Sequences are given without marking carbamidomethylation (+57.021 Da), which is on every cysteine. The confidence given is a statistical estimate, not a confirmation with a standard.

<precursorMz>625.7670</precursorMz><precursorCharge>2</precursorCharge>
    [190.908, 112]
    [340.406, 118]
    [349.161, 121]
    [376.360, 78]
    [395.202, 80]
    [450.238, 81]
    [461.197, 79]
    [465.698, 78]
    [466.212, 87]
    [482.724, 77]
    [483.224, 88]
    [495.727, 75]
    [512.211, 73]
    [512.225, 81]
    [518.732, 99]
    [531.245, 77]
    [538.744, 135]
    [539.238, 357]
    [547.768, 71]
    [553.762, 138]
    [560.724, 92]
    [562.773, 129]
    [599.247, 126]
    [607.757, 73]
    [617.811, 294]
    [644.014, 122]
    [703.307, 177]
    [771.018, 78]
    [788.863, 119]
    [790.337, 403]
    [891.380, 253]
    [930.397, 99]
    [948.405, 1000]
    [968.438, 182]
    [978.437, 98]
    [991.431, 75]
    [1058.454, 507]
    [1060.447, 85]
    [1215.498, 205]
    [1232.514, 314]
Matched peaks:
703.31: y5
790.34: y6
891.38: y7
948.41: y8
538.74: y9 2+
461.20: b5
930.40: y8-H2O
465.70: y8-H2O 2+
1058.45: y9-H2O
ID: SSQGTSYDSYR
Match probability: 0.99
Other contenders: none
PTMs: none
Monoisotopic mass: 1249.5211 Da
Precursor mass error: -1.3 ppm
Bonds covered: 5 of 10
Protein match: Gem-associated protein 4 (GEMIN4, P57678)
Protein positions: 337-347
Organism: Homo sapiens
Order taken from the database: Y7-R11

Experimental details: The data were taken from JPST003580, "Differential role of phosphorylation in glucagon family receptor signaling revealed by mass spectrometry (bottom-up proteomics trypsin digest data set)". Sample organism: Homo sapiens. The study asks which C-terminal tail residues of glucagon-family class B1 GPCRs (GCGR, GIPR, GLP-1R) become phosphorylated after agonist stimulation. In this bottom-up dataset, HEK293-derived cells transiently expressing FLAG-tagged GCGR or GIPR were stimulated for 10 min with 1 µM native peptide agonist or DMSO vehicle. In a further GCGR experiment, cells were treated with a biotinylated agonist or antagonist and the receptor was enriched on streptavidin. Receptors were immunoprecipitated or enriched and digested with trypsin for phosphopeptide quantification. Recorded for this sample: strain: FreeStyle 293-F; material: cells; treatment: GIP (1-42); dose: 1 µM; time: 10 min. Digestion of the proteins employed trypsin.